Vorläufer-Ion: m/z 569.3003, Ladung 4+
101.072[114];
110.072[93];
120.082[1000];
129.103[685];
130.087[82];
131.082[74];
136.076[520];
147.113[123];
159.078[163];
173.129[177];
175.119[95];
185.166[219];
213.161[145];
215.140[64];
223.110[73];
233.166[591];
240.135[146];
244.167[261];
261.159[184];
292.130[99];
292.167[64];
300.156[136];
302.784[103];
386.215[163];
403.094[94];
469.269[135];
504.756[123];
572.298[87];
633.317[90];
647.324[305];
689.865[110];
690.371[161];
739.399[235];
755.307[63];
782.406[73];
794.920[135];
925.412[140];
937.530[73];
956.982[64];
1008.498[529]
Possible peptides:
1. FLTGSYQVLEKPESEQYKK, fairly confident, 90%
Modified residues: none
Molecular formula: C104H160N24O33
Mass error: +6.2 ppm
Explained intensity: 72%
Bonds covered: 8 of 18
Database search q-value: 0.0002
Protein match: Arf-GAP with GTPase, ANK repeat and PH domain-containing protein 2 (Agap2, Q8CGU4)
Protein's organism: Rattus norvegicus
Ion assignments: 120.082 immonium F, 129.103 y1-H2O, 233.166 a2, 1008.498 y8, 136.076 immonium Y, 739.399 y12^2, 185.166 VL-CO internal, 261.159 b2, 159.078 TG internal, 690.371 y11^2 iso1, 213.161 VL internal, 794.920 y13-NH3^2, 147.113 y1, 504.756 y8^2, 101.072 immonium Q, 689.865 y11^2, 292.130 YQ internal, 633.317 y10^2, 130.087 y1-NH3, 131.082 TG-CO internal, 782.406 y6, 292.167 YK internal, 215.140 LT internal, 956.982 y16^2

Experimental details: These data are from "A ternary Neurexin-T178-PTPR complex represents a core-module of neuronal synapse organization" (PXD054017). The study covers Mus musculus and Rattus norvegicus. The proteins had been digested by trypsin. Precursors were fragmented using HCD.